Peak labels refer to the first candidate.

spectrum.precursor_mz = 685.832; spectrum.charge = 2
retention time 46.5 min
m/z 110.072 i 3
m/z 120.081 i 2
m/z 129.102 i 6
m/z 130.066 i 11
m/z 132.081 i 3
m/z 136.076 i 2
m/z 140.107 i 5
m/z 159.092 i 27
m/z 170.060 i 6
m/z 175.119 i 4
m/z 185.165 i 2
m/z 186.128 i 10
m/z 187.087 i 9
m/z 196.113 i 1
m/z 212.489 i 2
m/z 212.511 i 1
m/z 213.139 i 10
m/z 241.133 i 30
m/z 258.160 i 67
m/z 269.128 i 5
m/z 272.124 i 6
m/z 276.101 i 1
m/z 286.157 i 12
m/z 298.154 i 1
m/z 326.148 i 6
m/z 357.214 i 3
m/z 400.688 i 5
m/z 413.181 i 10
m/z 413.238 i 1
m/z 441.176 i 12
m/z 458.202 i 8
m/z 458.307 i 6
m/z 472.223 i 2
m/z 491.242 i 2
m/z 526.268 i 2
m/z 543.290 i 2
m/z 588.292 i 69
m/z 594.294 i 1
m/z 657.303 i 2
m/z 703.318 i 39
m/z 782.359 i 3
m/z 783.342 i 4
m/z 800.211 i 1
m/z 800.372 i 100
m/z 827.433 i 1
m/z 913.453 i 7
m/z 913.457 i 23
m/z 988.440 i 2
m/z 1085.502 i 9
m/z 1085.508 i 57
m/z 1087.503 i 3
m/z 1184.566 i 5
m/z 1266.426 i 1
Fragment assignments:
800.37,y7
588.29,y5
258.16,a2
703.32,y6
159.09,imm. W
913.46,y8
286.16,b2
1085.50,y10
458.20,b4
272.12,internal VGD
400.69,y7^2
1184.57,y11
783.34,y7-17
276.10,y2
Proposed peptide: WVGDLPN(deam)GRVC(cam)P (very strong, 99%)
Monoisotopic mass: 1369.6449 Da
Explained intensity: 61%
Bond coverage: 7 of 11
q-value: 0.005
Measured neutral mass: 1369.649 Da
Order not shown by the fragments: G3-D4, G8-V10, C11-P12

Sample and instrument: Protease: trypsin. Instrument = Q Exactive HF.